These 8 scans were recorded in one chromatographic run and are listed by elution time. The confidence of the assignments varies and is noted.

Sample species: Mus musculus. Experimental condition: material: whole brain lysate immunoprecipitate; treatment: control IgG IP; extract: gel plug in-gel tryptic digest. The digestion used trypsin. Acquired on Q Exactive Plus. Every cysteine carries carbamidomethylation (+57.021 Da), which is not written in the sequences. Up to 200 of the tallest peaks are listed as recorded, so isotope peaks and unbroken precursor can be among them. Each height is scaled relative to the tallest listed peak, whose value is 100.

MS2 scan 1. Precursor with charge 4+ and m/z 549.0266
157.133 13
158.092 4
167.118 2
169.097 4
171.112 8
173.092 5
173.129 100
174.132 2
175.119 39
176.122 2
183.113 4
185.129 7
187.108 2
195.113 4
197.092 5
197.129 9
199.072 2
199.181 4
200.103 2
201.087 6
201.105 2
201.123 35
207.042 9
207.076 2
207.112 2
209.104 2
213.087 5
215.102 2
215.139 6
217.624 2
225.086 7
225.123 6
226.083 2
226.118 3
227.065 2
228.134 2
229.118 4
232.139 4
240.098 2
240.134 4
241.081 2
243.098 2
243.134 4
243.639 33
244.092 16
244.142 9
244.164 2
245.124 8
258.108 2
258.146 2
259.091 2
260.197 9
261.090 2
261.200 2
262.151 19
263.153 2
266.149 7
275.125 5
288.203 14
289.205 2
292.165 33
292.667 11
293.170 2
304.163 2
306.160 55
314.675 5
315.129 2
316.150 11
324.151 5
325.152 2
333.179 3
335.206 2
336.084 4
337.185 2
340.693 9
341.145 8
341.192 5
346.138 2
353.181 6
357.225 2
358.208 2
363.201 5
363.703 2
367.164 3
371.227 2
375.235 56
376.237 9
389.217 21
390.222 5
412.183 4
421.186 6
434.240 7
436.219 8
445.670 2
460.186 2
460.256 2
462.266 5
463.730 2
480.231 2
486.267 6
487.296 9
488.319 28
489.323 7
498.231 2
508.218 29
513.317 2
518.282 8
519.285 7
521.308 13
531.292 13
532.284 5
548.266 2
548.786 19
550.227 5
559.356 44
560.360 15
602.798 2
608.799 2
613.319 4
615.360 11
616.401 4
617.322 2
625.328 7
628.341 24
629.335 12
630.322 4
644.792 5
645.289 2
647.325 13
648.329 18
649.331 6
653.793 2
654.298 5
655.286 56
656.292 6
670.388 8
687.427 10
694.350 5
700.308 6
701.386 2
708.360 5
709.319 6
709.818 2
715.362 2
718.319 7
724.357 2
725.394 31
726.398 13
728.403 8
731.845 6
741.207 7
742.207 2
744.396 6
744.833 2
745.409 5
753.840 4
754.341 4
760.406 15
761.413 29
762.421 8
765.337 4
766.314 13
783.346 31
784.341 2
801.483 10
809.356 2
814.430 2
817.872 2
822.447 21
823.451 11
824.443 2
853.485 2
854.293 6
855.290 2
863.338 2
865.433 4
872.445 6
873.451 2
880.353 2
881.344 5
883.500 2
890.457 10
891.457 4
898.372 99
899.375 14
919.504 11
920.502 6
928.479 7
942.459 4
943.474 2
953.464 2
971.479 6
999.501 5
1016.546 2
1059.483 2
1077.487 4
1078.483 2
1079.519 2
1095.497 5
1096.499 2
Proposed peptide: [Acetyl]-EAEKLESEHPDQAQAILSR
Assignment confidence: fair
Neutral mass: 2192.077 Da
What each peak is: 375.235 y(3), 559.356 y(5), 175.119 y(1), 488.319 y(4), 262.151 y(2), 560.360 y(5) M+1, 376.237 y(3) M+1, 244.142 y(2)-H2O, 245.124 y(2)-NH3, 670.388 y(6)-NH3, 225.086 b(2)-H2O, 718.319 b(12)²⁺, 489.323 y(4) M+1, 709.319 b(12)-H2O²⁺, 1095.497 b(9), 1077.487 b(9)-H2O, 158.092 y(1)-NH3, 754.341 b(13)²⁺ M+1, 613.319 b(5), 753.840 b(13)²⁺, 724.357 b(6)-H2O, 357.225 y(3)-H2O, 817.872 b(14)²⁺, 709.818 b(12)-H2O²⁺ M+1, 358.208 y(3)-NH3, 243.098 b(2), 744.833 b(13)-H2O²⁺, 215.102 a(2), 335.206 y(6)-H2O²⁺, 809.356 b(14)-NH3²⁺, 1078.483 b(9)-H2O M+1, 176.122 y(1) M+1, 263.153 y(2) M+1, 1096.499 b(9) M+1

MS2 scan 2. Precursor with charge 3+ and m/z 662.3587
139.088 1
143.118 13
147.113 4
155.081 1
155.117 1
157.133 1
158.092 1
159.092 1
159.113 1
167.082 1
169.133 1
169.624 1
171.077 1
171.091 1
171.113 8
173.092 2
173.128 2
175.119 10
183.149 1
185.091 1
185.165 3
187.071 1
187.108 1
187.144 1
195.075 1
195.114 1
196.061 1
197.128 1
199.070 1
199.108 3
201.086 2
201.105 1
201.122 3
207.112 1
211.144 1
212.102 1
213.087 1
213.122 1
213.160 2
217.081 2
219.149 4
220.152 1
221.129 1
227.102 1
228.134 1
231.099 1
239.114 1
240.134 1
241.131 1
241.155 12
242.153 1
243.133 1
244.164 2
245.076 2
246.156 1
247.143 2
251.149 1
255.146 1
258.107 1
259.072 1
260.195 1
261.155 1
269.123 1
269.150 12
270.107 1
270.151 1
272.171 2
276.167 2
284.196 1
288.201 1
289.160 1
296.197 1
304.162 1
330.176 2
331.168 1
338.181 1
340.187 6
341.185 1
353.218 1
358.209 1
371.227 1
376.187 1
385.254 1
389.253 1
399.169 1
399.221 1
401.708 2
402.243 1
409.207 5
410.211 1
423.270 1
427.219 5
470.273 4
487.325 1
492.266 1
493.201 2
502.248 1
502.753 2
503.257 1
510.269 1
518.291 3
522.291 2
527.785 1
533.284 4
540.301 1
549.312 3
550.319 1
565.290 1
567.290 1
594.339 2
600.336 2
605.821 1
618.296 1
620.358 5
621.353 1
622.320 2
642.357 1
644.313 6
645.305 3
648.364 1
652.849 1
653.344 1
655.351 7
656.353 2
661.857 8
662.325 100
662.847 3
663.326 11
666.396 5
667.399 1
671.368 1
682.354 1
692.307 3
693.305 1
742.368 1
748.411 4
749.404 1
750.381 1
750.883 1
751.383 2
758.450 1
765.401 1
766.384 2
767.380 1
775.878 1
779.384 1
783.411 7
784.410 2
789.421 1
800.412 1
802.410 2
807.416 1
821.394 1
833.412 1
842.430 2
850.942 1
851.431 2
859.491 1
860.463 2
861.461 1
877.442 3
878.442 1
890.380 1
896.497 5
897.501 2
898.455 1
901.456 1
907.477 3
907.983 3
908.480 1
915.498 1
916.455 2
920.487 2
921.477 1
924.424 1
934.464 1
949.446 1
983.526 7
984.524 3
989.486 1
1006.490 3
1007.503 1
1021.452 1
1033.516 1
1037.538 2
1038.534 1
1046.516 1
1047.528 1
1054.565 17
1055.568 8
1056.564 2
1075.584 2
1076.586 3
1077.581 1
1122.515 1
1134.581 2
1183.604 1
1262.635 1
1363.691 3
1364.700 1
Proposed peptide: AVLSLHTQKEEQAFLNR as its M+1 isotope
Assignment confidence: firm
Mods: none; Explained intensity: 18%; Protein match: Period circadian protein homolog 1 (Per1, O35973); Neutral mass: 1984.054 Da (M+1 peak)
What each peak is: 143.118 a(2), 175.119 y(1), 171.113 b(2), 783.411 b(14)-NH3²⁺, 620.358 y(5), 748.411 y(6), 877.442 y(7), 1006.490 y(8), 907.477 y(15)²⁺, 907.983 y(15)²⁺ M+1, 1363.691 y(11), 549.312 y(4), 1134.581 y(9), 751.383 y(12)²⁺ M+1, 842.430 y(14)-NH3²⁺, 158.092 y(1)-NH3, 750.883 y(12)²⁺, 353.218 b(4)-H2O, 850.942 y(14)²⁺, 402.243 y(3), 289.160 y(2), 742.368 y(12)-NH3²⁺, 898.455 y(15)-H2O²⁺, 284.196 b(3), 878.442 y(7) M+1, 338.181 internal SLH, 371.227 b(4), 807.416 y(13)²⁺, 358.209 internal TQK, 1364.700 y(11) M+1, 1262.635 y(10), 908.480 y(15)²⁺ M+2, 682.354 y(11)²⁺, 550.319 y(4) M+1

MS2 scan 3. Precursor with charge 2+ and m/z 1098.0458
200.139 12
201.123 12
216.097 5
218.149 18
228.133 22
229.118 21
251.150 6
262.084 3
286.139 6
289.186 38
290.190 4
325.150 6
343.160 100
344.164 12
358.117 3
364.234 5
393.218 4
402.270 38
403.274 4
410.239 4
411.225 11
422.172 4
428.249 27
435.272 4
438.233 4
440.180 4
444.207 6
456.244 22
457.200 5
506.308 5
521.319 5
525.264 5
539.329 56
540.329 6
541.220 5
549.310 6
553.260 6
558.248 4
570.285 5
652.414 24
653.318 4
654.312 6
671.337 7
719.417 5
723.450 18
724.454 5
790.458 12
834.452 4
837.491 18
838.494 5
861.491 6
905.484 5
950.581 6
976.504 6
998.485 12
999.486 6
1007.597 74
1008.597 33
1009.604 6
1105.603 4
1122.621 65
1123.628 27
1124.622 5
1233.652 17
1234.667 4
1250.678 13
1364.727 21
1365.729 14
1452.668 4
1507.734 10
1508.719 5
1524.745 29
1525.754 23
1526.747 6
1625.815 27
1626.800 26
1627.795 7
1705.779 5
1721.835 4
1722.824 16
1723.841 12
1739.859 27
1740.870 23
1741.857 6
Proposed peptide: GGIDINTCNQN[Deamidated]GLNALHLAAK
Assignment confidence: firm
Mods: deamidation on N11; Explained intensity: 85%; Protein match: Ankyrin-2 (Ank2, Q8C8R3); Neutral mass: 2194.077 Da
What each peak is: 343.160 b(4), 1007.597 y(10), 1122.621 y(11), 539.329 y(5), 402.270 y(4), 289.186 y(3), 1008.597 y(10) M+1, 1524.745 y(14), 1123.628 y(11) M+1, 1739.859 y(16), 1625.815 y(15), 428.249 a(5), 652.414 y(6), 1740.870 y(16) M+1, 1525.754 y(14) M+1, 456.244 b(5), 228.133 b(3), 1364.727 y(13), 229.118 internal ID, 723.450 y(7), 218.149 y(2), 837.491 y(8), 1233.652 y(12)-NH3, 1722.824 y(16)-NH3, 1365.729 y(13) M+1, 1250.678 y(12), 200.139 a(3), 344.164 b(4) M+1, 1723.841 y(16)-NH3 M+1, 201.123 y(2)-NH3, 1507.734 y(14)-NH3, 671.337 b(7), 553.260 b(6)-NH3, 540.329 y(5) M+1, 1009.604 y(10) M+2, 654.312 b(7)-NH3, 950.581 y(9), 286.139 internal GID, 251.150 internal LH, 444.207 internal DINT, 1526.747 y(14) M+2, 325.150 b(4)-H2O, 216.097 internal NT, 838.494 y(8) M+1, 1124.622 y(11) M+2, 724.454 y(7) M+1, 570.285 b(6), 364.234 internal LHL, 1105.603 y(11)-NH3, 1721.835 y(16)-H2O, 653.318 b(7)-H2O, 438.233 b(5)-H2O, 290.190 y(3) M+1, 403.274 y(4) M+1, 435.272 internal ALHL, 262.084 internal TC

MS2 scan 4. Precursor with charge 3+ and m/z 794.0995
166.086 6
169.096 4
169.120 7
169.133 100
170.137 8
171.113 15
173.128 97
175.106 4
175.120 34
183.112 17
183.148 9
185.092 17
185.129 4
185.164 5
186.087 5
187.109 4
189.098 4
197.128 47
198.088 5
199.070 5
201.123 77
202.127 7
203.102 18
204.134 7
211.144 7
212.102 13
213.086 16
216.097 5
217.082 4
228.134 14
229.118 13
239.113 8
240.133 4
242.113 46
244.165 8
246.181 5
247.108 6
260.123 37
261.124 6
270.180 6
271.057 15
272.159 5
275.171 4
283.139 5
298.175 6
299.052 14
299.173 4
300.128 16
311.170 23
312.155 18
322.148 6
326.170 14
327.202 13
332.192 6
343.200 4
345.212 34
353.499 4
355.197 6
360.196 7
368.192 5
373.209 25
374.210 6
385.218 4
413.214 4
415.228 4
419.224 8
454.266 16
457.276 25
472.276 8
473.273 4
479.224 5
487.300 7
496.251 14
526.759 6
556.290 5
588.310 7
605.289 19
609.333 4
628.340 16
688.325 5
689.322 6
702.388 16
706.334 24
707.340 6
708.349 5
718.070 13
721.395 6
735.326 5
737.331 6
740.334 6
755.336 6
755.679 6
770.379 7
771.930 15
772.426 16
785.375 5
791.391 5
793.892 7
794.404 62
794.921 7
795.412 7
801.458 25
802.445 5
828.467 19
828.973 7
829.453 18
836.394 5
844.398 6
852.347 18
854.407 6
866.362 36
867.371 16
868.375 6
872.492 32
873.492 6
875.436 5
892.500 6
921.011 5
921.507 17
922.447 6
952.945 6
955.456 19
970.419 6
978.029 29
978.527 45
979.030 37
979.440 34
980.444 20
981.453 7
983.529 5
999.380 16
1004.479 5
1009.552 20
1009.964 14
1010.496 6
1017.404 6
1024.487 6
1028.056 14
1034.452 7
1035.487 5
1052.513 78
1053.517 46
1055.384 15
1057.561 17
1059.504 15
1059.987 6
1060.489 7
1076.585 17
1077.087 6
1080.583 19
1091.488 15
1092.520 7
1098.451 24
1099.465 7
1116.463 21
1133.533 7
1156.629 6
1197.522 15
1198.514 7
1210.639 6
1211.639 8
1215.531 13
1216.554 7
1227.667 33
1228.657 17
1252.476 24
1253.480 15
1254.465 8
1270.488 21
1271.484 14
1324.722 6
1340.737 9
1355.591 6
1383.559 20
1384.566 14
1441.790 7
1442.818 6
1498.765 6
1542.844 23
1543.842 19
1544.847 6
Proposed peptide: IDPVN[Deamidated]GQITTIAVLDRESPNVK
Assignment confidence: tentative
Other possibilities: IDPVNGQ[Deamidated]ITTIAVLDRESPNVK (tentative)
Protein match: Cadherin-2 (Cdh2, P15116); Neutral mass: 2379.277 Da
What each peak is (top candidate): 201.123 a(2), 978.527 y(18)²⁺, 979.030 y(18)²⁺ M+1, 1227.667 y(11), 457.276 y(4), 1542.844 y(14), 828.467 y(15)²⁺, 1543.842 y(14) M+1, 829.453 y(7), 1057.561 y(9), 1076.585 y(20)²⁺, 772.426 y(14)²⁺ M+1, 771.930 y(14)²⁺, 326.170 b(3), 1028.056 y(19)²⁺, 229.118 b(2), 1211.639 y(11)-NH3 M+1, 202.127 a(2) M+1, 1441.790 y(13), 828.973 y(15)²⁺ M+1, 1156.629 y(10), 1544.847 y(14) M+2, 1210.639 y(11)-NH3, 1077.087 y(20)²⁺ M+1, 892.500 y(16)²⁺, 922.447 b(9)-NH3, 298.175 a(3), 246.181 y(2), 921.011 y(17)²⁺, 415.228 y(7)²⁺, 343.200 y(3)-NH3

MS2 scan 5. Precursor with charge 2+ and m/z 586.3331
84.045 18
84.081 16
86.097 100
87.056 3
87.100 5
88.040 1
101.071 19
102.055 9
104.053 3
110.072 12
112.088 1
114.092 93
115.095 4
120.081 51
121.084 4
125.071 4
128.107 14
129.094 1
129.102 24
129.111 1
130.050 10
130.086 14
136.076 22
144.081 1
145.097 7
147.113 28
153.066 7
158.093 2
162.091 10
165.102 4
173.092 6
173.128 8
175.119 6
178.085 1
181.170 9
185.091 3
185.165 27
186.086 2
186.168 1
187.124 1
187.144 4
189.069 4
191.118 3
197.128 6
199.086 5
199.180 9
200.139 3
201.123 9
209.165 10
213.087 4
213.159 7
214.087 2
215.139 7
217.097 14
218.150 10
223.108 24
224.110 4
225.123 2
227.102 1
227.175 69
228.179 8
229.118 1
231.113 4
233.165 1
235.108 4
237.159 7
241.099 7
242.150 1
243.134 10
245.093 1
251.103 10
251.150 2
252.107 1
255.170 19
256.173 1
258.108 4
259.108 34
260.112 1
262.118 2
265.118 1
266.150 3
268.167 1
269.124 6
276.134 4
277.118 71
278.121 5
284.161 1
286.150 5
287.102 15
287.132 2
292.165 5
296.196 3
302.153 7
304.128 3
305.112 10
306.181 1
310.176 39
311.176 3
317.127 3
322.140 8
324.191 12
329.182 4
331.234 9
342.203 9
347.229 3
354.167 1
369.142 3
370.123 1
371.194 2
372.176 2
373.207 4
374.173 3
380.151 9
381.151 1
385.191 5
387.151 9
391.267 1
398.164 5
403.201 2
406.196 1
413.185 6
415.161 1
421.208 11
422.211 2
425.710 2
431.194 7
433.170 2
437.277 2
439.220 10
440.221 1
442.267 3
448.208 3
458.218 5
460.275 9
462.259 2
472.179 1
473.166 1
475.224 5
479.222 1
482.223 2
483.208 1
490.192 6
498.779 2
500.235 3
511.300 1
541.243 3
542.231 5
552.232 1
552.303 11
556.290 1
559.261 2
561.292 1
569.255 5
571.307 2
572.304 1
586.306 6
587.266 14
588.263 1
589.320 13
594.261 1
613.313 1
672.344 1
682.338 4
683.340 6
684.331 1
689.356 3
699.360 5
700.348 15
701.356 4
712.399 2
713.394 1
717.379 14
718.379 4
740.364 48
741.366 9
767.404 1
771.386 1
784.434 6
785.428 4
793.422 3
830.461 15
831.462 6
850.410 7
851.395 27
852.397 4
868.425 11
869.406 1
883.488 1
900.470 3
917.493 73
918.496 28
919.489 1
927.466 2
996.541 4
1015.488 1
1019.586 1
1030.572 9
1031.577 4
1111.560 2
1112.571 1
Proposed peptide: [Acetyl]-VLSLQEEIAK
Assignment confidence: good
Mods: acetylation on the N-terminus; Explained intensity: 44%; Protein match: Unconventional myosin-Va (Myo5a, Q99104); Neutral mass: 1170.652 Da
What each peak is: 86.097 immonium L/I, 114.092 a(1), 917.493 y(8), 227.175 a(2), 918.496 y(8) M+1, 147.113 y(1), 129.102 y(1)-H2O, 101.071 immonium Q, 255.170 b(2), 84.045 immonium E-H2O, 84.081 immonium K-NH3, 700.348 y(6)-NH3, 830.461 y(7), 130.086 y(1)-NH3, 717.379 y(6), 589.320 y(5), 324.191 b(3)-H2O, 218.150 y(2), 102.055 immonium E, 331.234 y(3), 201.123 y(2)-NH3, 342.203 b(3), 387.151 internal QEE, 1030.572 y(9), 460.275 y(4), 228.179 a(2) M+1, 237.159 b(2)-H2O, 831.462 y(7) M+1, 699.360 y(6)-H2O, 87.100 immonium L/I M+1, 1031.577 y(9) M+1, 115.095 a(1) M+1, 329.182 internal SLQ, 718.379 y(6) M+1, 701.356 y(6)-NH3 M+1, 369.142 internal QEE-H2O, 200.139 y(2)-H2O, 442.267 y(4)-H2O, 900.470 y(8)-NH3, 500.235 internal LQEE, 571.307 y(5)-H2O, 372.176 internal EEI, 371.194 internal LQE, 437.277 b(4)-H2O, 354.167 internal EEI-H2O, 256.173 b(2) M+1

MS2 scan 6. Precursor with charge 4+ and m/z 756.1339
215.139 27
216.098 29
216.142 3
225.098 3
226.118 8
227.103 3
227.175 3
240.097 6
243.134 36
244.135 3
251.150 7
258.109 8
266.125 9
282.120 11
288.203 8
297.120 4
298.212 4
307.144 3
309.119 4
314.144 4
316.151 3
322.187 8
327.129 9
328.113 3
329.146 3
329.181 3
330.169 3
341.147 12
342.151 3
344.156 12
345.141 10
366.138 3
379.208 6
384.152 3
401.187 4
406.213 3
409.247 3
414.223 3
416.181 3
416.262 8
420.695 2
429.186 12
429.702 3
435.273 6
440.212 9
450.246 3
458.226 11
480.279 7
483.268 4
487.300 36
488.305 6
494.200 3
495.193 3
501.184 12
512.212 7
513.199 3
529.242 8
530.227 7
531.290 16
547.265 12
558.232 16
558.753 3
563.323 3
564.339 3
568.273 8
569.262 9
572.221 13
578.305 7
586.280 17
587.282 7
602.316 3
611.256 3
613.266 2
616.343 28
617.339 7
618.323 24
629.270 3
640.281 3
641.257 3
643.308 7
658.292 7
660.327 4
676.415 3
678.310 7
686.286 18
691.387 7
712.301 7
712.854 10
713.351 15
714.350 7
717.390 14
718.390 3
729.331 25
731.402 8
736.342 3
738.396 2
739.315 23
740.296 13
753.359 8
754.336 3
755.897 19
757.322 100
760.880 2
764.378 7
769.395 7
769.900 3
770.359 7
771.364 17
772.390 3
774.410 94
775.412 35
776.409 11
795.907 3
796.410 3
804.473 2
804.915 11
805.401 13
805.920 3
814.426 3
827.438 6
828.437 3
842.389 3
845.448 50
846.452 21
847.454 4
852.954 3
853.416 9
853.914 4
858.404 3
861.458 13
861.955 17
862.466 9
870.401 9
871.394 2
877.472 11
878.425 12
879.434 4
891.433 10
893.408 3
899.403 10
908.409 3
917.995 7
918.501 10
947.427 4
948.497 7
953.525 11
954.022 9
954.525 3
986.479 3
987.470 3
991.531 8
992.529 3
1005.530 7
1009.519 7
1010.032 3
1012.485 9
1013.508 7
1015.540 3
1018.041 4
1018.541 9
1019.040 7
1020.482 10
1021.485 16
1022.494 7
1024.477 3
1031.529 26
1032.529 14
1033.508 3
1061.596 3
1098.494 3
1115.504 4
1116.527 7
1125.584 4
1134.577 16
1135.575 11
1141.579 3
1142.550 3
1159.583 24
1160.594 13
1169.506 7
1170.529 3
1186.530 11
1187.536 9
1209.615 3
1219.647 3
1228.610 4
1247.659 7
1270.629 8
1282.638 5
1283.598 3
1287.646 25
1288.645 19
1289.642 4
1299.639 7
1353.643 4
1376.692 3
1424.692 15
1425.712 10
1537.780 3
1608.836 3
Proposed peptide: LESQQGQSQEALLALHQQWAGTEAQLR as its M+1 isotope
Assignment confidence: firm
Mods: none; Explained intensity: 54%; Protein match: Myosin phosphatase Rho-interacting protein (Mprip, Q5SWZ5); Neutral mass: 3020.506 Da (M+1 peak)
What each peak is: 774.410 y(7), 845.448 y(8), 487.300 y(4), 243.134 b(2), 775.412 y(7) M+1, 216.098 internal SQ, 616.343 y(5), 215.139 a(2), 1031.529 y(9), 1287.646 y(11), 1159.583 y(10), 846.452 y(8) M+1, 1288.645 y(11) M+1, 861.955 y(15)²⁺ M+1, 586.280 b(5), 771.364 b(7), 713.351 y(12)²⁺ M+1, 1424.692 y(12), 717.390 y(6), 1032.529 y(9) M+1, 861.458 y(15)²⁺, 1160.594 y(10) M+1, 344.156 internal SQQ, 804.915 y(14)²⁺, 953.525 y(17)²⁺, 1186.530 b(11), 458.226 b(4), 918.501 y(16)²⁺ M+1, 712.854 y(12)²⁺, 345.141 internal ESQ, 440.212 b(4)-H2O, 1018.541 y(18)²⁺ M+1, 327.129 internal ESQ-H2O, 954.022 y(17)²⁺ M+1, 569.262 b(5)-NH3, 1187.536 b(11) M+1, 266.125 internal HQ, 288.203 y(2), 568.273 b(5)-H2O, 753.359 b(7)-H2O, 416.262 y(3), 1270.629 y(11)-NH3, 258.109 internal QE, 322.187 internal ALH, 251.150 internal LH, 1169.506 b(11)-NH3, 587.282 b(5) M+1, 1013.508 y(9)-H2O, 917.995 y(16)²⁺, 769.395 y(13)²⁺, 643.308 b(6), 1009.519 y(18)-NH3²⁺, 1019.040 y(18)²⁺ M+2, 827.438 y(8)-H2O, 240.097 internal QE-H2O, 435.273 internal LALH, 379.208 internal LHQ, 488.305 y(4) M+1, 314.144 internal QQG, 847.454 y(8) M+2, 1289.642 y(11) M+2, 1018.041 y(18)²⁺, 298.212 internal ALL, 1125.584 y(20)²⁺, 1115.504 b(10), 858.404 b(8), 1608.836 y(14), 754.336 b(7)-NH3, 227.175 internal LL, 1537.780 y(13), 1209.615 y(22)-NH3²⁺, 1141.579 y(10)-H2O, 1142.550 y(10)-NH3, 852.954 y(15)-NH3²⁺, 828.437 y(8)-H2O M+1, 769.900 y(13)²⁺ M+1, 954.525 y(17)²⁺ M+2, 718.390 y(6) M+1, 329.146 internal QEA, 450.246 internal ALHQ, 330.169 b(3), 244.135 b(2) M+1, 796.410 y(14)-H2O²⁺ M+1, 416.181 internal SQEA, 795.907 y(14)-H2O²⁺, 414.223 y(8)-H2O²⁺, 216.142 a(2) M+1, 760.880 y(13)-NH3²⁺

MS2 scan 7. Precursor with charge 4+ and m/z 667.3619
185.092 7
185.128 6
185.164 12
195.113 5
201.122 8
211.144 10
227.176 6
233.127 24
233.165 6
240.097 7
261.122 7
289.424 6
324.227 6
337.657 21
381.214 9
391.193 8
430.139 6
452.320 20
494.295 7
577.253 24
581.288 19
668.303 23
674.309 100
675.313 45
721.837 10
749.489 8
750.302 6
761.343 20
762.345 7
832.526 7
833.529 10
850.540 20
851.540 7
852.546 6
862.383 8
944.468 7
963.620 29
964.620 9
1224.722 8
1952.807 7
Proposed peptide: KPLLPSLTLPYPPTGLDTSPGESER as its M+1 isotope
Assignment confidence: good
Mods: none; Explained intensity: 81%; Protein match: Capping protein inhibiting regulator of actin like (Cracdl, E9Q3M9); Neutral mass: 2665.418 Da (M+1 peak)
What each peak is: 674.309 y(6), 675.313 y(6) M+1, 963.620 b(9), 233.127 internal PY-CO, 577.253 y(5), 337.657 y(6)²⁺, 761.343 y(7), 850.540 b(8), 452.320 b(4), 581.288 internal PPTGLD, 721.837 y(14)²⁺, 833.529 b(8)-H2O M+1, 211.144 internal PL, 964.620 b(9) M+1, 862.383 y(8), 201.122 internal SL, 749.489 b(7), 391.193 y(3), 185.092 internal PS, 832.526 b(8)-H2O, 261.122 internal PY, 851.540 b(8) M+1, 762.345 y(7) M+1, 852.546 b(8) M+2, 324.227 internal PLL, 227.176 internal LL, 195.113 internal PP

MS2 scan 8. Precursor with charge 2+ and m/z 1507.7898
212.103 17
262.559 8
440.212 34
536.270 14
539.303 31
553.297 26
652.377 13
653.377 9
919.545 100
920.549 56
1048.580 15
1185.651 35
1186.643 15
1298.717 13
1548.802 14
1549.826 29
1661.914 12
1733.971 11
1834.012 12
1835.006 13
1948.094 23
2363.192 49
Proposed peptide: NPDILVGEN[Deamidated]DLTALSYLHEPAVLHNLR
Assignment confidence: tentative
Other possibilities: NPDILVGENDLTALSYLHEPAVLHNLR as its M+1 isotope (tentative)
Neutral mass: 3013.565 Da
What each peak is (top candidate): 919.545 y(8), 920.549 y(8) M+1, 2363.192 b(22), 1185.651 y(10), 440.212 b(4), 539.303 y(4), 553.297 b(5), 212.103 b(2), 1048.580 y(9), 1548.802 y(13), 536.270 b(5)-NH3, 652.377 b(6), 1835.006 y(16) M+1, 1298.717 y(11), 1834.012 y(16), 1661.914 y(14), 653.377 b(6) M+1